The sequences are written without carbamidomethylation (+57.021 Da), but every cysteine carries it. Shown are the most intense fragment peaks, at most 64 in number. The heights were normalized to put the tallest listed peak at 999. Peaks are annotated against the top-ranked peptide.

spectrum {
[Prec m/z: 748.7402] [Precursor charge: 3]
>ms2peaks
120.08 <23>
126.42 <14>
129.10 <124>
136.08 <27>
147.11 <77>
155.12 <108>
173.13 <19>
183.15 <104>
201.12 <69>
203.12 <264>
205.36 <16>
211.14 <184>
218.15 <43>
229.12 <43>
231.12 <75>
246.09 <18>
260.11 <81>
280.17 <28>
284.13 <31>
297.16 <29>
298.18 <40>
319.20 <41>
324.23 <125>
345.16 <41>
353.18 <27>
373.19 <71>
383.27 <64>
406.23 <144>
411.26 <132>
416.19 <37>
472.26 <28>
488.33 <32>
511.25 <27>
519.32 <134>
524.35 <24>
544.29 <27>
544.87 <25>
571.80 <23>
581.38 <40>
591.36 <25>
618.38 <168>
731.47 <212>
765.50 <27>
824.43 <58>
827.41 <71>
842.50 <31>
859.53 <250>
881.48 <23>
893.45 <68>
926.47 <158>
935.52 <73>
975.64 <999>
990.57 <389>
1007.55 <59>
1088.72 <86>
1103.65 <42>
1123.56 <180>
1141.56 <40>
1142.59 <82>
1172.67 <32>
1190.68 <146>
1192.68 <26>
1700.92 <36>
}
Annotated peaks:
y9: 990.57
a2: 203.12
y8: 859.53
y7: 731.47
b11-H2O: 1123.56
y6: 618.38
b9: 926.47
y11: 1190.68
y4: 406.23
y5: 519.32
y1-H2O: 129.10
int(MQ): 260.11
y1: 147.11
b2: 231.12
b8: 827.41
y2-NH3: 201.12
y19²⁺: 1007.55
y2: 218.15
int(EV): 229.12
y10: 1103.65
y3: 319.20
b3: 345.16
b11: 1141.56
b4: 416.19
y16: 1700.92
y11-H2O: 1172.67
y8-NH3: 842.50
int(PGE): 284.13
int(MQLV): 472.26
b5: 544.29
int(PGEVQ): 511.25
int(MN): 246.09
Assignment: VMNAKPGEVQSIMQLVLSTAK
Estimated confidence: 99%
Mods: none | Formula: C97H170N26O30S2 | Bonds covered: 17 of 20 | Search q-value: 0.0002 | Protein's organism: Trichoplusia ni | Order not fixed by the main ion series: V1-M2, P6-E8

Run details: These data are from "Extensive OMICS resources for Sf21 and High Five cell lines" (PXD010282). Species listed for the study: Spodoptera frugiperda and Trichoplusia ni. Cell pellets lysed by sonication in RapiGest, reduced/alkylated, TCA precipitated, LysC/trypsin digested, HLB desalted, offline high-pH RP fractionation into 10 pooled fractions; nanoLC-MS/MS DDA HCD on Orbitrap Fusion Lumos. Conditions of this sample: strain: High Five; material: cells; extract: tryptic peptides, high pH reversed-phase prefractionated; method: MaxQuant Andromeda peak list, HCD FTMS. Enzyme: trypsin. Where isotope peaks gave a fragment's charge, it was converted to its singly charged m/z.